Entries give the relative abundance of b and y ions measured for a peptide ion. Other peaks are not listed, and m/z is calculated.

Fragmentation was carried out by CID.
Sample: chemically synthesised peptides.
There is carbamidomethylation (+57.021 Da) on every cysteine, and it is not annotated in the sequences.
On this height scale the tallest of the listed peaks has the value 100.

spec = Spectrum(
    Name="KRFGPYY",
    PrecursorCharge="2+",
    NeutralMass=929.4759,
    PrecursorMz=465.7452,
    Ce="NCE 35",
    peaks=[(182.081, 21, "y1"), (285.203, 19, "b2"), (293.677, 5, "b5(2+)"), (345.145, 9, "y2"), (375.208, 100, "b6(2+)"), (401.698, 4, "y6(2+)"), (432.272, 5, "b3"), (442.197, 30, "y3"), (489.293, 8, "b4"), (499.219, 3, "y4"), (586.346, 9, "b5"), (646.287, 10, "y5"), (749.409, 28, "b6"), (802.388, 12, "y6")]
)

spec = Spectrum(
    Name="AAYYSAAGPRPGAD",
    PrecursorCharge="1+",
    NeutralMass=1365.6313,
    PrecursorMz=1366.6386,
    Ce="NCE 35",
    peaks=[(469.208, 3, "b4"), (515.257, 9, "y5"), (556.240, 5, "b5"), (612.310, 100, "y6"), (627.277, 11, "b6"), (669.331, 81, "y7"), (698.314, 16, "b7"), (740.369, 55, "y8"), (755.336, 15, "b8"), (811.406, 69, "y9"), (852.389, 9, "b9"), (898.438, 47, "y10"), (1061.501, 59, "y11"), (1224.564, 95, "y12"), (1233.601, 4, "b13"), (1295.601, 27, "y13")]
)

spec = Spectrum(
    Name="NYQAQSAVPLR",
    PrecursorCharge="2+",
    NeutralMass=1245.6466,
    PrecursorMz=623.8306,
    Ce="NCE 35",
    peaks=[(278.114, 3, "b2"), (385.256, 100, "y3"), (406.172, 6, "b3"), (477.209, 8, "b4"), (484.324, 21, "y4"), (485.277, 9, "y9(2+)"), (555.361, 6, "y5"), (566.809, 3, "y10(2+)"), (605.268, 5, "b5"), (642.393, 13, "y6"), (692.300, 3, "b6"), (763.337, 9, "b7"), (770.452, 9, "y7"), (841.489, 15, "y8"), (862.405, 59, "b8"), (969.548, 11, "y9"), (1072.542, 2, "b10")]
)